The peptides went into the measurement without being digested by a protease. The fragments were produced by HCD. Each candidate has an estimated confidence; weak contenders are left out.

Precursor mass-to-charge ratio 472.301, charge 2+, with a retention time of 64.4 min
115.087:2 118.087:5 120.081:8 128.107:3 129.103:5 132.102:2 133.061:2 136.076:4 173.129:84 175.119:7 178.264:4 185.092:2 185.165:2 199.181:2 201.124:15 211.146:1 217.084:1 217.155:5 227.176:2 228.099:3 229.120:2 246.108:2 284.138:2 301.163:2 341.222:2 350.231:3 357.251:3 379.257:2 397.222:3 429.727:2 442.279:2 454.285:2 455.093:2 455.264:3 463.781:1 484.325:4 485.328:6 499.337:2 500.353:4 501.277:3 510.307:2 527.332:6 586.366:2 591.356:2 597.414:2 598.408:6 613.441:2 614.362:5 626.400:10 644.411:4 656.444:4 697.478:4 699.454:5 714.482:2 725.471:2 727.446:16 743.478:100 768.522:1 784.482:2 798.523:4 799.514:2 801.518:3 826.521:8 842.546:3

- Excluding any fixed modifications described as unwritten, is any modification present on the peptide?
  No, none.

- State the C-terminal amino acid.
  The residue is valine (V).

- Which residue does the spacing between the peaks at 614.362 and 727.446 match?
  They sit 113.084 apart, and that matches leucine or isoleucine (L/I) (residue mass 113.084).

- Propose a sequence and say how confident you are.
  1. TVSGRILVV 0.99

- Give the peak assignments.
  m/z 743.478: y7
m/z 173.129: a2
m/z 727.446: b7
m/z 201.124: b2
m/z 826.521: b8
m/z 118.087: y1
m/z 614.362: b6
m/z 699.454: a7
m/z 217.155: y2
m/z 656.444: y6
m/z 798.523: a8
m/z 842.546: y8
m/z 501.277: b5
m/z 725.471: y7-H2O
m/z 586.366: a6
m/z 199.181: internal IL-CO
m/z 301.163: internal SGR
m/z 227.176: internal IL